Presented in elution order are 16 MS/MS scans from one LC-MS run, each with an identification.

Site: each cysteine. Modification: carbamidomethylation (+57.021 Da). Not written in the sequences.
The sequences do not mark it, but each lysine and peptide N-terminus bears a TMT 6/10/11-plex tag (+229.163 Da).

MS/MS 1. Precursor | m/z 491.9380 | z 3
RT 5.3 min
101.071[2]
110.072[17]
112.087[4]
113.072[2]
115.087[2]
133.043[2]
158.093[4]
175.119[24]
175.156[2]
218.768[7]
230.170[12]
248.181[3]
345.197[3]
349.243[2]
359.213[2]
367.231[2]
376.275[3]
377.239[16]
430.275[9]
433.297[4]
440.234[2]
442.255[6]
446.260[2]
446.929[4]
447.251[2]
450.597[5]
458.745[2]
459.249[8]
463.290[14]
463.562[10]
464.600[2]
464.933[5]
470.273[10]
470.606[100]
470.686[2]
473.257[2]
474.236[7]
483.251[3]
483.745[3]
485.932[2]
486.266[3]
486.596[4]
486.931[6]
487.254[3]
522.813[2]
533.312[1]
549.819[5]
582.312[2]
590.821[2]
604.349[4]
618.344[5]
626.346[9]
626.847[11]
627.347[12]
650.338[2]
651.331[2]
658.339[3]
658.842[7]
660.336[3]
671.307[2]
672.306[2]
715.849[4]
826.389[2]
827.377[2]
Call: DKANM[+15.9949]QHR (85%) / something else (15%)
Matched peaks:
101.07	immonium Q
110.07	immonium H
112.09	immonium R-NH3
158.09	y1-NH3
175.12	y1
230.17	cleaved tag
345.20	b1
440.23	y3
470.61	prec-CH4SO 3+
485.93	prec-H2O 3+
486.27	prec-NH3 3+
486.60	prec-NH3 3+ isotope
486.93	prec-NH3 3+ 2nd isotope
650.34	b7 2+

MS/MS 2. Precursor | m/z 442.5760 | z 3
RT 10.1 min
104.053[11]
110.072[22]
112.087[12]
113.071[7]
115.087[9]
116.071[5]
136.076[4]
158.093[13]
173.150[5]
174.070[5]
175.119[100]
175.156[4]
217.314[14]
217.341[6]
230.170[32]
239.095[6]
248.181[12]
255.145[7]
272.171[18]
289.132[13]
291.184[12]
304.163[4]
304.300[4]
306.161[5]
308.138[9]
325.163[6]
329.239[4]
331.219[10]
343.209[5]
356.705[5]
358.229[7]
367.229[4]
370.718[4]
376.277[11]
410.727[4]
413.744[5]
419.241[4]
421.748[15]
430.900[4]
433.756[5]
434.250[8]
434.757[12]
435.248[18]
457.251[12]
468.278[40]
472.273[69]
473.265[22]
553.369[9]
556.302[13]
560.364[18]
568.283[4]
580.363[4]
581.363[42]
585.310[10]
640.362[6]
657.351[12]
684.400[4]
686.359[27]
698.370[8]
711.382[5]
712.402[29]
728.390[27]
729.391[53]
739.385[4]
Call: QNPATQNAPR (99%)
Matched peaks:
112.09	immonium R-NH3
158.09	y1-NH3
175.12	y1
230.17	cleaved tag
255.15	y2-NH3
272.17	y2
343.21	y3
358.23	b1
457.25	y4
472.27	b2
568.28	y5-NH3
585.31	y5
640.36	b4
686.36	y6
739.39	y7-H2O

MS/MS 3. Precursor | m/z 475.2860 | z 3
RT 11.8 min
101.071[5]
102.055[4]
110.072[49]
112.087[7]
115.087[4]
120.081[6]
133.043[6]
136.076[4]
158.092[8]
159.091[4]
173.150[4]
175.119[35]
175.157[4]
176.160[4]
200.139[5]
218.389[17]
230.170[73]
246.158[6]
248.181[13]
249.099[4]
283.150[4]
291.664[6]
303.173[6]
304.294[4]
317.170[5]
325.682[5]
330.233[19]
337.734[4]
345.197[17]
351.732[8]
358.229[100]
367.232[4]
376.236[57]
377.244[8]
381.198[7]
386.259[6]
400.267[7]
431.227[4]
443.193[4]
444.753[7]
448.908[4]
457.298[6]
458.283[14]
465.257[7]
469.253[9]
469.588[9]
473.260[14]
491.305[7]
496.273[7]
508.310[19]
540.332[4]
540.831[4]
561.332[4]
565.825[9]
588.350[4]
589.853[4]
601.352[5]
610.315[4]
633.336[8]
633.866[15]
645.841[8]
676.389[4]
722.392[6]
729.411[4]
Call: DKPPPGAGAR (90%)
Matched peaks:
112.09	immonium R-NH3
158.09	y1-NH3
175.12	y1
230.17	cleaved tag
246.16	y2
303.17	y3
345.20	b1
351.73	b2 2+
540.33	y9 2+
540.83	y9 2+ isotope
561.33	b7 2+
589.85	b8 2+
722.39	y8

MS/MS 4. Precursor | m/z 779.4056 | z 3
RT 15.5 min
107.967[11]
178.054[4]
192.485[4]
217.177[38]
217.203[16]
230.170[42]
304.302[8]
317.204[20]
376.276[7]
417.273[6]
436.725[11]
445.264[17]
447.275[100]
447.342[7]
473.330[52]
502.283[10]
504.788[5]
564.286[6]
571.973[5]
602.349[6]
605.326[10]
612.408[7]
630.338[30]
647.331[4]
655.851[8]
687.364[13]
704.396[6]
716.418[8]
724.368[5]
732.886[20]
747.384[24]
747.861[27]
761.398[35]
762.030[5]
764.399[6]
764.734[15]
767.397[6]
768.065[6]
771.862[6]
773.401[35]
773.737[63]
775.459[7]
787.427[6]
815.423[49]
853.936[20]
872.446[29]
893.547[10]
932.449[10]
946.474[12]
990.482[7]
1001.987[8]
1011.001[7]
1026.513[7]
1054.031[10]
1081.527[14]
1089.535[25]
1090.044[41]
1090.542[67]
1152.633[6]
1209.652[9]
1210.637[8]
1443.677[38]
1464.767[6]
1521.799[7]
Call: SQGQGQGPGTGSGDTYRPK (99%)
Matched peaks:
230.17	cleaved tag
317.20	b1
376.28	y1
417.27	a2
445.26	b2
447.28	y5 2+
473.33	y2
502.28	b3
504.79	y6 2+
602.35	a4
605.33	y9 2+
612.41	y3-NH3
630.34	b4
647.33	y10-NH3 2+
655.85	y10 2+
687.36	b5
724.37	y12-NH3 2+
732.89	y12 2+
761.40	y13 2+
773.40	prec-H2O 3+
773.74	prec-NH3 3+
775.46	y4-NH3
787.43	a6
815.42	b6
853.94	y15 2+
872.45	b7
893.55	y5
932.45	b17 2+
946.47	y17 2+
1001.99	y18-NH3 2+
1026.51	b9
1152.63	y8
1209.65	y9
1443.68	b14
1464.77	y12
1521.80	y13

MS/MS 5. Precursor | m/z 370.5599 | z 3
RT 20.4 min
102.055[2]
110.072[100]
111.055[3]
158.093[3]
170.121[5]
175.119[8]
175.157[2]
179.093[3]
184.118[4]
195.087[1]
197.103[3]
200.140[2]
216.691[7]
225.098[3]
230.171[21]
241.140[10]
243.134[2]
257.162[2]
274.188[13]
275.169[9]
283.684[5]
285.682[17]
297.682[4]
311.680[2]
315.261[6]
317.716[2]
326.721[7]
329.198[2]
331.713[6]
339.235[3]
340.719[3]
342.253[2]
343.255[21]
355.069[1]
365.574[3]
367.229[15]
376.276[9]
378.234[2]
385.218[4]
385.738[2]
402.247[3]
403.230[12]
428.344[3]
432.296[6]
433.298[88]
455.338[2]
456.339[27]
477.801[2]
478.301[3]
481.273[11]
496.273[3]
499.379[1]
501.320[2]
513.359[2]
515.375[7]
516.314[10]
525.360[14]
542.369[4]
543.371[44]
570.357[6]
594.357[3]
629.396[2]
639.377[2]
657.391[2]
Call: HNLIEVR (99%)
Matched peaks:
102.06	immonium E
110.07	immonium H
158.09	y1-NH3
175.12	y1
184.12	b1 2+
230.17	cleaved tag
241.14	b2 2+
257.16	y2-NH3
274.19	y2
297.68	b3 2+
339.24	a1
367.23	b1
385.22	y3-H2O
403.23	y3
481.27	b2
516.31	y4
594.36	b3
629.40	y5

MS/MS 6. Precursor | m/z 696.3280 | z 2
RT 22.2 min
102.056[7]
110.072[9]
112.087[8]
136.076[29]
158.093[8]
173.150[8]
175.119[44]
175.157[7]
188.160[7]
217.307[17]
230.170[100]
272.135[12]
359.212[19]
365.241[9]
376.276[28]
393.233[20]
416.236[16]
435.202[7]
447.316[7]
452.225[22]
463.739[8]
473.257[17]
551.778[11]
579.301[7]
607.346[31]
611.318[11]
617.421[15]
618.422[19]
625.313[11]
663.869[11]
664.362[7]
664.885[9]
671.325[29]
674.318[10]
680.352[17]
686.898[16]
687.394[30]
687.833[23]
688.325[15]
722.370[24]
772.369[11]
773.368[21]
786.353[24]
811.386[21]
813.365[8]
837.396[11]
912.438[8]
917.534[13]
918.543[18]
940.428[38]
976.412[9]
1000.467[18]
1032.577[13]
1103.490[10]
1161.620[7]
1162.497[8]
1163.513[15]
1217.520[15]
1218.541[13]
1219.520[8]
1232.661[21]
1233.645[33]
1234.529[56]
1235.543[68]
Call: GEYTMEYNR (99%)
Matched peaks:
102.06	immonium E
112.09	immonium R-NH3
136.08	immonium Y
158.09	y1-NH3
175.12	y1
230.17	cleaved tag
272.14	y2-NH3
416.24	b2
435.20	y3-NH3
452.23	y3
579.30	b3
680.35	b4
811.39	b5
813.37	y6
912.44	a6
940.43	b6
976.41	y7
1103.49	b7
1217.52	b8
Likely co-fragmented peptide: YYDDCAK, 2+, precursor 696.85. Ions: y1 376.28, y2 447.32, y3 607.35, b3 671.33, y4 722.37, b4 786.35, y5 837.40, y6 1000.47

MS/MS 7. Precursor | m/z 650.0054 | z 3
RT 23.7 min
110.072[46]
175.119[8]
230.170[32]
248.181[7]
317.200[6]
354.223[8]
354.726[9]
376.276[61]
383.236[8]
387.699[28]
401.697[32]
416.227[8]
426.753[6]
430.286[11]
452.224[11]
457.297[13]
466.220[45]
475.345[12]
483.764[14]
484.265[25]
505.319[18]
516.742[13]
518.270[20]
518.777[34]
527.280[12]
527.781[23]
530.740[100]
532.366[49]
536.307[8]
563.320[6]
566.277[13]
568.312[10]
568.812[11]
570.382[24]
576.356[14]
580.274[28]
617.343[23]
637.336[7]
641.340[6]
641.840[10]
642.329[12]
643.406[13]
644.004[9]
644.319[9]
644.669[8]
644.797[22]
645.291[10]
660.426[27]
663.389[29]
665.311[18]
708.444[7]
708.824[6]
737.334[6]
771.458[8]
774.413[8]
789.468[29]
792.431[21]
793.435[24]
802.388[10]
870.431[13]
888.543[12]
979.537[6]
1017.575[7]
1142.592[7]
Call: QCFHEEVEQGVK (98%)
Matched peaks:
110.07	immonium H
230.17	cleaved tag
376.28	y1
401.70	b4 2+
466.22	b5 2+
475.35	y2
530.74	b6 2+
532.37	y3
580.27	b7 2+
637.34	a3
644.00	prec-H2O 3+
644.80	b8 2+
660.43	y4
708.82	b9 2+
737.33	b10 2+
771.46	y5-H2O
789.47	y5
802.39	b4
888.54	y6
1017.58	y7
Likely co-fragmented peptide: NIIHGSDSVESAEK, 3+, precursor 648.69. Ions: b2 457.30, y2 505.32, b3 570.38, y3 576.36, y4 663.39, y5 792.43

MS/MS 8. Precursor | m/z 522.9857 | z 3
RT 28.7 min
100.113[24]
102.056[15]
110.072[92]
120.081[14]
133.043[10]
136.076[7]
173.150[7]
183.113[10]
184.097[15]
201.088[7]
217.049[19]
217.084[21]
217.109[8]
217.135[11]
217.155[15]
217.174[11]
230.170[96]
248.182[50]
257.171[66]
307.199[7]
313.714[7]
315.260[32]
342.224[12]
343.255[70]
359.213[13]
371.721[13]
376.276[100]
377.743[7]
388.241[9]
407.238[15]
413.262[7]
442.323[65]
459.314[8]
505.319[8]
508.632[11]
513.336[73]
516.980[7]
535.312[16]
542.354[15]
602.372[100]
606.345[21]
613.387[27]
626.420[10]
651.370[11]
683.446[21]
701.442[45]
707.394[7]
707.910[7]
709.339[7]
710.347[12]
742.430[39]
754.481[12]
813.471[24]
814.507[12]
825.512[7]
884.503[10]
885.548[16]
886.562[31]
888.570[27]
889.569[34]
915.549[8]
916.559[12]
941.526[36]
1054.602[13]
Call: LAQAEAAGLHK (99%)
Matched peaks:
102.06	immonium E
110.07	immonium H
201.09	internal-AE
230.17	cleaved tag
257.17	y2 2+
313.71	y3 2+
315.26	a1
342.22	y4 2+
343.26	b1
376.28	y1
377.74	y5 2+
413.26	y6 2+
513.34	y2
516.98	prec-H2O 3+
542.35	b3
613.39	b4
626.42	y3
683.45	y4
742.43	b5
754.48	y5
813.47	b6
825.51	y6
884.50	b7
941.53	b8
1054.60	b9

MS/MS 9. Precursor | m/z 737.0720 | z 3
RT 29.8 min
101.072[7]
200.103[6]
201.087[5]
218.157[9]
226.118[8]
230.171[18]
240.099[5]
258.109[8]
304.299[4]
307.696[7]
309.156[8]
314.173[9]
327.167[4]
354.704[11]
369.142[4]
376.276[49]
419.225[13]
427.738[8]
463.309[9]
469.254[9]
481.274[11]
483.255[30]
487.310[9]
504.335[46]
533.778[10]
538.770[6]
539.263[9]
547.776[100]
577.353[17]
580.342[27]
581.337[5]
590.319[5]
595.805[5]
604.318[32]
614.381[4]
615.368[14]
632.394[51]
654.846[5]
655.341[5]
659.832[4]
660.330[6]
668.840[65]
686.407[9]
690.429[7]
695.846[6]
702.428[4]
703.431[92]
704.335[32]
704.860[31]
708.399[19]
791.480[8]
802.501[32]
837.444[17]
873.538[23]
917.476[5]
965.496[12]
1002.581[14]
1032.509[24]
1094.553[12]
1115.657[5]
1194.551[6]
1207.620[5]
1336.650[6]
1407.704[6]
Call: NHVQEQELEAVAQQK (99%)
Matched peaks:
101.07	immonium Q
200.10	internal-AQ
201.09	internal-EA
230.17	cleaved tag
240.10	internal-QE-H2O
258.11	internal-QE
314.17	internal-LEA
354.70	b4 2+
376.28	y1
419.23	b5 2+
481.27	b2
483.26	b6 2+
487.31	y2-NH3
504.34	y2
538.77	b7-H2O 2+
539.26	b7-NH3 2+
547.78	b7 2+
580.34	b3
595.81	b8-NH3 2+
604.32	b8 2+
614.38	y3-H2O
615.37	y3-NH3
632.39	y3
659.83	b9-H2O 2+
660.33	b9-NH3 2+
668.84	b9 2+
686.41	y4-NH3
695.85	b10-NH3 2+
703.43	y4
708.40	b4
802.50	y5
837.44	b5
873.54	y6
917.48	b14 2+
965.50	b6
1002.58	y7
1094.55	b7
1115.66	y8
1207.62	b8
1407.70	b10

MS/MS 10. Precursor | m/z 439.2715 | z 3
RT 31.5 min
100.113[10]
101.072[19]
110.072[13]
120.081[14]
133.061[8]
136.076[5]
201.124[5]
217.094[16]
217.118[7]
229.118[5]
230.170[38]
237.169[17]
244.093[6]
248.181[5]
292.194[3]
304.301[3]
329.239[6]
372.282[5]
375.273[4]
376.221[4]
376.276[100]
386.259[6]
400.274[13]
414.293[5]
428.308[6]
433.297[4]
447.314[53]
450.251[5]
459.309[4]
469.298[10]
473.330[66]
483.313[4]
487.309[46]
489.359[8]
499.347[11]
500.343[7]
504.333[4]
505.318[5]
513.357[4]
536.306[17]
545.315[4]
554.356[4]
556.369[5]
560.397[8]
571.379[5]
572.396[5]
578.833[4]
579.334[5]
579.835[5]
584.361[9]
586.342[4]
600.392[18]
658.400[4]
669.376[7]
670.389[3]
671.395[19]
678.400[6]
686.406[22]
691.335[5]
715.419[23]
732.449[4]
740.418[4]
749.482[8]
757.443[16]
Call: GLSLDQPK (98%)
Matched peaks:
101.07	immonium Q
201.12	internal-LS
229.12	internal-LD
230.17	cleaved tag
237.17	y2 2+
244.09	internal-DQ
372.28	a2
376.28	y1
400.27	b2
450.25	y6-NH3 2+
459.31	a3
469.30	b3-H2O
473.33	y2
487.31	b3
572.40	a4
584.36	y3-NH3
600.39	b4
658.40	prec 2+
715.42	b5

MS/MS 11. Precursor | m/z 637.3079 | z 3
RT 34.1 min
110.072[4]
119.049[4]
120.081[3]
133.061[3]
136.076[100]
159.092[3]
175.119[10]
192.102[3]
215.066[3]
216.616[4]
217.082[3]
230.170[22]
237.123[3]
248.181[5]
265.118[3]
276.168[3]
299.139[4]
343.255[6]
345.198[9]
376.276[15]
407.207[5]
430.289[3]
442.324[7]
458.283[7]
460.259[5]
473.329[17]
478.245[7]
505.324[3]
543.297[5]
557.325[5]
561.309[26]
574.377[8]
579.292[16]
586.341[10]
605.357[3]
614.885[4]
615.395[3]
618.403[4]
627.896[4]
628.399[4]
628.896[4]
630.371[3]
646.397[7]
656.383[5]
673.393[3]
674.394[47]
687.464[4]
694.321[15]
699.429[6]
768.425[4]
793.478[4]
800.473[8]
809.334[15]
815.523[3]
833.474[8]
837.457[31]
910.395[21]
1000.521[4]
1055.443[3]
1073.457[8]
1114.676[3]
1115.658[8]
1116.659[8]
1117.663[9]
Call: TETLYYTDDTAMTR (99%)
Matched peaks:
136.08	immonium Y
175.12	y1
217.08	internal-TD
230.17	cleaved tag
237.12	internal-YT-CO
265.12	internal-YT
276.17	y2
407.21	y3
460.26	b2
478.25	y4
543.30	b3-H2O
561.31	b3
579.29	y5
646.40	a4
656.38	b4-H2O
674.39	b4
694.32	y6
837.46	b5
910.40	y8
1000.52	b6
1055.44	y9-H2O
1073.46	y9
Likely co-fragmented peptide: DLQITPK, 2+, precursor 636.90. Ions: y1 376.28, b2 458.28, y2 473.33, y3 574.38, b3 586.34, y4 687.46, b4 699.43, b5 800.47, y5 815.52

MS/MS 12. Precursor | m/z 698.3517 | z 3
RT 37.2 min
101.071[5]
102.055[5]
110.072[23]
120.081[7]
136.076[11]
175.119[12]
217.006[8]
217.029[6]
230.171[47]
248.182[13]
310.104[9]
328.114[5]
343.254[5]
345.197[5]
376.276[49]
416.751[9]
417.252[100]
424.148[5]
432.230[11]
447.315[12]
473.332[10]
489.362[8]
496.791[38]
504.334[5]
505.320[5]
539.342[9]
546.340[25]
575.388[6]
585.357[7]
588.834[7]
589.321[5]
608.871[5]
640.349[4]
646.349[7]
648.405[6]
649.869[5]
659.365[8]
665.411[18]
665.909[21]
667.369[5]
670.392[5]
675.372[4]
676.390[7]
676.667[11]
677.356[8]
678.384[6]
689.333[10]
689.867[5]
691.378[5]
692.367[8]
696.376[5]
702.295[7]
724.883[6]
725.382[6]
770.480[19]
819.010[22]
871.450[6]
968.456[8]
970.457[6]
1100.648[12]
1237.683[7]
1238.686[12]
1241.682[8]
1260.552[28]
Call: KMDPSCTIGFYCR (90%)
Matched peaks:
120.08	immonium F
136.08	immonium Y
175.12	y1
230.17	cleaved tag
417.25	b3 2+
696.38	b8 2+
724.88	b9 2+
725.38	b9 2+ isotope
1260.55	y10

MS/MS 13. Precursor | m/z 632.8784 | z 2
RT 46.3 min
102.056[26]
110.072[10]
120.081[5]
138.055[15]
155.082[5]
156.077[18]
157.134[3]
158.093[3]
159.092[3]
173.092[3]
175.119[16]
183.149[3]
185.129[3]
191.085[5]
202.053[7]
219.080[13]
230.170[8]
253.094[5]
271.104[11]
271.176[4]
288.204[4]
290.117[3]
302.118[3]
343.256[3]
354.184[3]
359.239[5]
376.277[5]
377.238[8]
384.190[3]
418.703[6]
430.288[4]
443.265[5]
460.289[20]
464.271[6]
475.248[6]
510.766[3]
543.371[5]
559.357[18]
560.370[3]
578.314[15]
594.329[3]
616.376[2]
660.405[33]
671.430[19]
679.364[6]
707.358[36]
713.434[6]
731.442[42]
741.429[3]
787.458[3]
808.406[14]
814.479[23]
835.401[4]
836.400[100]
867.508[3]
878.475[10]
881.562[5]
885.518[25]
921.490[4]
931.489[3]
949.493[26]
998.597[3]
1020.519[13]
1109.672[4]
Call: LSIQPLIDH (90%)
Matched peaks:
110.07	immonium H
156.08	y1
230.17	cleaved tag
253.09	y2-H2O
271.10	y2
343.26	b1
384.19	y3
430.29	b2
543.37	b3
594.33	y5
671.43	b4
881.56	b6
1109.67	b8
Likely co-fragmented peptide: FSNEEIAM[+15.9949]ATVTALR, 3+, precursor 633.34. Ions: y1 175.12, y2 288.20, y3 359.24, y4 460.29, b2 464.27, y5 559.36, b3 578.31, y6 660.41, b4 707.36, y7 731.44, b5 836.40, y8 878.48, b7 1020.52

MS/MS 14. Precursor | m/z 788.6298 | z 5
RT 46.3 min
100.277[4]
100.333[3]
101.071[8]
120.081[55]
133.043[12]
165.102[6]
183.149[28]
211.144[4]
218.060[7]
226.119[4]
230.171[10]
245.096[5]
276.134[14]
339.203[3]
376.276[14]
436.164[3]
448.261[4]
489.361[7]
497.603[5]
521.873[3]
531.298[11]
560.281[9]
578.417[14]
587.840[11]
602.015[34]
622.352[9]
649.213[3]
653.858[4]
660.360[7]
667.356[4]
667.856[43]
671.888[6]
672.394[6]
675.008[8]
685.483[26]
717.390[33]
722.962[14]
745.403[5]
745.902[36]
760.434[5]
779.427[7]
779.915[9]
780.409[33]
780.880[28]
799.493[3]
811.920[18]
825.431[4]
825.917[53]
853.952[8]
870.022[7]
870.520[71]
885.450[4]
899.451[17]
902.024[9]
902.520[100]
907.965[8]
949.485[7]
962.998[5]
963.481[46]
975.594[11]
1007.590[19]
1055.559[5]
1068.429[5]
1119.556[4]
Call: KTEEDLCVGCFQPIPM[+15.9949]DSSDLKPVLK (99%)
Matched peaks:
101.07	immonium Q
120.08	immonium F
133.04	immonium C(cam)
183.15	internal-PI-CO
211.14	internal-PI
218.06	internal-GC
226.12	internal-QP
230.17	cleaved tag
245.10	internal-PM[+15.9949]
276.13	internal-FQ
339.20	internal-QPI
376.28	y1
436.16	internal-CFQ
489.36	y2
521.87	y5 2+
531.30	b5 2+
578.42	y6 2+
587.84	b6 2+
602.02	y12 3+
649.21	internal-PM[+15.9949]DSSD
667.86	b7 2+
685.48	y4
717.39	b8 2+
722.96	y9 2+
745.90	b9 2+
825.92	b10 2+
870.52	y12-CH4SO 2+
899.45	b11 2+
902.52	y12 2+
963.48	b12 2+
975.59	y14-CH4SO 2+
1007.59	y14 2+

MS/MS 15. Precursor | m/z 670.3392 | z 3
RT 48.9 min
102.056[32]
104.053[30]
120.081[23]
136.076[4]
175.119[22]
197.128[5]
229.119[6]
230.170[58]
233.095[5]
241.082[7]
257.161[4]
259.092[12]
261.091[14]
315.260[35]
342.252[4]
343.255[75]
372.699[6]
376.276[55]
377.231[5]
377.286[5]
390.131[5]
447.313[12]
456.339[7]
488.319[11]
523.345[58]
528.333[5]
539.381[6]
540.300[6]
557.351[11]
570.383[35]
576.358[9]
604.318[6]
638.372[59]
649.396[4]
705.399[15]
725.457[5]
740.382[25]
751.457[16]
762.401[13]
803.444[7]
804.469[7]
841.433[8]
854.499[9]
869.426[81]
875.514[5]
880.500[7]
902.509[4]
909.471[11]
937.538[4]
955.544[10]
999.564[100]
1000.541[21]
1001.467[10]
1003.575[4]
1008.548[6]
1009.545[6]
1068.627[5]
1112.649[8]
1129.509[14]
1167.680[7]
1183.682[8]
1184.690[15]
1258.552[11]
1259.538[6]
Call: FYEAEMEELDFK (99%)
Matched peaks:
102.06	immonium E
104.05	immonium M
120.08	immonium F
136.08	immonium Y
230.17	cleaved tag
376.28	y1
390.13	internal-EME
523.35	y2
540.30	b2
638.37	y3
740.38	b4
751.46	y4
841.43	a5
869.43	b5
880.50	y5
1009.55	y6
1129.51	b7
1258.55	b8

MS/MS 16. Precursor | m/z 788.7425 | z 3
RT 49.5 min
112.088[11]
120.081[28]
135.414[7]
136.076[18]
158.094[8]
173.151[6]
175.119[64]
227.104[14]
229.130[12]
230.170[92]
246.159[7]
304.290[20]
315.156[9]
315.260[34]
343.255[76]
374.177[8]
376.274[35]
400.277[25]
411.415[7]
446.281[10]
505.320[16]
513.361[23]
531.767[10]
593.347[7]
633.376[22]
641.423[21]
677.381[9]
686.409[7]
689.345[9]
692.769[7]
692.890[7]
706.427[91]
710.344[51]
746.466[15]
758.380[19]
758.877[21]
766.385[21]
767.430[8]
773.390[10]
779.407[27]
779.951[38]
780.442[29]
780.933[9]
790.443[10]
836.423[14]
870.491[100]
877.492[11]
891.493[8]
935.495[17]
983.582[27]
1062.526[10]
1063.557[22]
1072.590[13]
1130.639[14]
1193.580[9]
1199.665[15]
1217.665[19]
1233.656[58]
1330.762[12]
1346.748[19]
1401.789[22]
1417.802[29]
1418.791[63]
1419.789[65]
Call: QM[+15.9949]PSFPEMVYYIQEK (90%)
Matched peaks:
120.08	immonium F
136.08	immonium Y
230.17	cleaved tag
376.27	y1
505.32	y2
633.38	y3
689.35	b4
746.47	y4
836.42	b5
1062.53	b7
1072.59	y6

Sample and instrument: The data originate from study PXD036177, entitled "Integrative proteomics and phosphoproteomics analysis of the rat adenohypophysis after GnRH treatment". The sample comes from Rattus norvegicus. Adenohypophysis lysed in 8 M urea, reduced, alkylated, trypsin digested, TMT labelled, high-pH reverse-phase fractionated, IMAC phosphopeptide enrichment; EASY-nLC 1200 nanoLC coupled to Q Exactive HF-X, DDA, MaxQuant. Sample details: material: adenohypophysis; multiplexed conditions: negative control and GnRH (gonadorelin) treated. Protein digestion was performed with trypsin. Fragmentation was done with HCD.